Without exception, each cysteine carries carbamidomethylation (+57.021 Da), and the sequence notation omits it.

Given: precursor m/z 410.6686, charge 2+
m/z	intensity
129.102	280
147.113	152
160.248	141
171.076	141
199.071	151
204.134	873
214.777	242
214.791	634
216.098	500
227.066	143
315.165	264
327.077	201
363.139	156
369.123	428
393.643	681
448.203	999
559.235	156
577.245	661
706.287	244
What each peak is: [(448.203, "y4"), (204.134, "y2"), (577.245, "y5"), (216.098, "a2"), (129.102, "y1-H2O"), (315.165, "y3-H2O"), (706.287, "y6"), (559.235, "y5-H2O"), (147.113, "y1"), (227.066, "b2-NH3")]
ID: NEEDEGK - confident
PTMs: none
Calculated monoisotopic mass: 819.3246 Da
Share of listed intensity explained: 61%
Backbone bonds with an ion: 5 of 6
Source protein: Heterogeneous nuclear ribonucleoprotein D (Hnrnpd, G3X9W0)
Precursor neutral mass: 819.323 Da
Stretches of unproven order: D4-E5

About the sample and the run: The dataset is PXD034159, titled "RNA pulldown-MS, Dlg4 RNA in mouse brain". Sampled organism(s): Mus musculus. Recorded for this sample: material: brain lysate; extract: RNA pulldown eluate (biotin elution). Proteins were digested with trypsin. These spectra were measured on Q Exactive HF.